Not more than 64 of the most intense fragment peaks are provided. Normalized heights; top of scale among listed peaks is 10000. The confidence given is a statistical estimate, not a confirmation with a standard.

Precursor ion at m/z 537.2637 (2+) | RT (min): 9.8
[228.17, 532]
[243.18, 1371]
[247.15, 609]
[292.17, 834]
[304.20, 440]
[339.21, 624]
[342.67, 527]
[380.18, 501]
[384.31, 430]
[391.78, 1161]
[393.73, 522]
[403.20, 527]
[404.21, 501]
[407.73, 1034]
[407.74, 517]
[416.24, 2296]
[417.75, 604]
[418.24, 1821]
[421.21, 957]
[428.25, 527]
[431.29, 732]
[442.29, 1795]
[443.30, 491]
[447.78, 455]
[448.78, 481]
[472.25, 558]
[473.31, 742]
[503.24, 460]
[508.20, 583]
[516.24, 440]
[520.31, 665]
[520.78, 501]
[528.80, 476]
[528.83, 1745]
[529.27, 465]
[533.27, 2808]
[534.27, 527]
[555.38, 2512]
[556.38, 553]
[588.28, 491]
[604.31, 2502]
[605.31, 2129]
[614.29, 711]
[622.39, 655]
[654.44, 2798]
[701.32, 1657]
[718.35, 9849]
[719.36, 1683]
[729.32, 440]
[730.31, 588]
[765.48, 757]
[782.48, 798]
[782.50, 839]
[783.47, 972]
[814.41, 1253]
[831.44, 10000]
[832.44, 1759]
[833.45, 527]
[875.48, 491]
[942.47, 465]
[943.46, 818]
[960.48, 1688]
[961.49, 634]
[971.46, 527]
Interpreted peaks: 243.18 -> b2, 304.20 -> y2, 416.24 -> y7(2+), 418.24 -> y3, 442.29 -> a4, 516.24 -> y4-17, 533.27 -> y4, 534.27 -> y4 M+1, 604.31 -> y5, 701.32 -> y6-17, 718.35 -> y6, 719.36 -> y6 M+1, 814.41 -> y7-17, 831.44 -> y7, 832.44 -> y7 M+1, 942.47 -> y8-18, 943.46 -> y8-17, 960.48 -> y8, 961.49 -> y8 M+1
Candidate sequences: {"IELNADNER": "99%"}
Modifications: none
Molecular formula: C43H72N14O18
Calculated mass: 1072.5149 Da
Matched intensity: 56%
Backbone bonds with an ion: 7 of 8
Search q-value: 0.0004
Protein match: Vacuolar amino acid transporter 1 (AVT1, P47082)
Protein positions: 81-89
Organism: Saccharomyces cerevisiae
Measured neutral mass: 1072.513 Da
Specificity: one end was not made by the enzyme
Order not shown by the fragments: E8-R9

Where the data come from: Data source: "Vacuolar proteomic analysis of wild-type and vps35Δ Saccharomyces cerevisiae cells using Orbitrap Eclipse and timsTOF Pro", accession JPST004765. organism=Saccharomyces cerevisiae. Recorded for this sample: strain: BY4741; material: isolated vacuoles; genotype: wild type; time: stationary phase. The peptides result from digestion with trypsin. Fragment m/z values are accurate only to about 0.5.